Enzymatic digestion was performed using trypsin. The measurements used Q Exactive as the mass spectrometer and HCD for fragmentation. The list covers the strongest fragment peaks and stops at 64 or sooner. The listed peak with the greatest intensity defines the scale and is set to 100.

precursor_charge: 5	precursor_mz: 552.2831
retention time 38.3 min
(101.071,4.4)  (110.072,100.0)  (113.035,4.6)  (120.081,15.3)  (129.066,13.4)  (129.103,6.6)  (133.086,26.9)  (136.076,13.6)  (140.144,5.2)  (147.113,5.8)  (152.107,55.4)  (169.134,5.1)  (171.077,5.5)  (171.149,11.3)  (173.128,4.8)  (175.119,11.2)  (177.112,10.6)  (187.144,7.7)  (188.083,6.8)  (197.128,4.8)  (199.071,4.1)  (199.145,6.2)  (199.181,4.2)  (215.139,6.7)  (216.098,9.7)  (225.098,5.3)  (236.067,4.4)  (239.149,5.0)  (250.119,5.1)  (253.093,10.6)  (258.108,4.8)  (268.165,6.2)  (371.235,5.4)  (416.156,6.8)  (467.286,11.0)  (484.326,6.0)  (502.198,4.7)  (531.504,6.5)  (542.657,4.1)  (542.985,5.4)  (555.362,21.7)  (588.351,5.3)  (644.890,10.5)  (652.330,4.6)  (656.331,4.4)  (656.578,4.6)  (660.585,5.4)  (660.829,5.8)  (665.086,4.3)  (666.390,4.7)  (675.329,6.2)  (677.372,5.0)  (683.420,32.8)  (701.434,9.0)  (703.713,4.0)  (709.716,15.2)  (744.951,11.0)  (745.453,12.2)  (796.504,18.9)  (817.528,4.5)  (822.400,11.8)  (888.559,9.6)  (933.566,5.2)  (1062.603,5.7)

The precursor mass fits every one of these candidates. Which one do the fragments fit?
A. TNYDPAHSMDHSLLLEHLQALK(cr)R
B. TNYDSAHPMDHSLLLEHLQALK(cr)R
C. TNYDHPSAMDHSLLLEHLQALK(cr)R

C = TNYDHPSAMDHSLLLEHLQALK(cr)R. Compare the matched b and y ions: 15 for A, 15 for B and 17 for C.

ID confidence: high, 99%
Assignments: {"101.071": "immonium Q", "110.072": "immonium H", "136.076": "immonium Y", "175.119": "y(1)", "199.071": "b(2)-NH3", "216.098": "b(2)", "225.098": "int(HS)", "253.093": "int(DH)", "371.235": "y(2)", "416.156": "int(YDH)", "467.286": "y(7)++", "484.326": "y(3)", "502.198": "int(PSAMD)", "542.657": "y(13)+++", "555.362": "y(4)", "588.351": "y(9)++", "644.890": "y(10)++", "666.390": "y(5)-NH3", "677.372": "y(17)+++", "683.420": "y(5)", "701.434": "y(11)++", "709.716": "y(18)+++", "744.951": "y(12)++", "745.453": "y(12)++ iso1", "796.504": "y(6)", "933.566": "y(7)", "1062.603": "y(8)"}